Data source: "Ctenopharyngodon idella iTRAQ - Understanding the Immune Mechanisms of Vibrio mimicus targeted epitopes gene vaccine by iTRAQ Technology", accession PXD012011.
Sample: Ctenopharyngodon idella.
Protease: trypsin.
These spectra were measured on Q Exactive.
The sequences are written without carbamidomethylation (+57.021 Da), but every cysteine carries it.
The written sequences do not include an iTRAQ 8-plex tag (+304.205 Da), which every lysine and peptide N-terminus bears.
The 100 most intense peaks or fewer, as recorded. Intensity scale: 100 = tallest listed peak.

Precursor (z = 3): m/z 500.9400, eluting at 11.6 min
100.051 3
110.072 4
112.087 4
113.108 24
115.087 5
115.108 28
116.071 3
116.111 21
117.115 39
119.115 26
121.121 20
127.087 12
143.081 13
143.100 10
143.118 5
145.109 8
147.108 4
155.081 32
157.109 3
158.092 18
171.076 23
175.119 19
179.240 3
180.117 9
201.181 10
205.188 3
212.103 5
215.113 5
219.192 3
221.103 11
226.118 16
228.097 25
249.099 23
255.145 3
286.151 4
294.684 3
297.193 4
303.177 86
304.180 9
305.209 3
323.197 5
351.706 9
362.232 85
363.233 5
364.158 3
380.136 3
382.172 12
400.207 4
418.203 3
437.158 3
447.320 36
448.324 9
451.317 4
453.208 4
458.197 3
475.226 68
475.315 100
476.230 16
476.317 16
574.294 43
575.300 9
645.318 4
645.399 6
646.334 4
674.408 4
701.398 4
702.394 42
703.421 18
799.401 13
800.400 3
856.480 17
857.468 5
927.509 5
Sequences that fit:
#1 GLP[Oxidation]GGPGAVGDAGR (prob. 75%)
Annotated peaks: 175.119 = y_1; 303.177 = y_3; 418.203 = y_4; 475.226 = y_5; 574.294 = y_6; 645.318 = y_7; 799.401 = y_9; 400.207 = y_9(2+); 362.232 = b_1; 475.315 = b_2; 702.394 = b_5; 856.480 = b_7; 927.509 = b_8; 157.109 = y_1-H2O; 158.092 = y_1-NH3; 215.113 = y_2-NH3; 286.151 = y_3-NH3; 458.197 = y_5-NH3; 447.320 = a_2; 674.408 = a_5; 127.087 = int. GP-CO; 143.081 = int. P[Oxidation]G-CO; 155.081 = int. GP; 171.076 = int. P[Oxidation]G; 212.103 = int. GGP; 226.118 = int. PGA; 228.097 = int. P[Oxidation]GG; 382.172 = int. P[Oxidation]GGPG; 453.208 = int. P[Oxidation]GGPGA; 112.087 = immonium R-NH3; 113.108 = tag reporter; 115.108 = tag reporter; 116.111 = tag reporter; 117.115 = tag reporter; 119.115 = tag reporter; 121.121 = tag reporter; 304.180 = y_3 M+1; 363.233 = b_1 M+1; 448.324 = a_2 M+1; 476.230 = y_5 M+1; 476.317 = b_2 M+1; 575.300 = y_6 M+1; 800.400 = y_9 M+1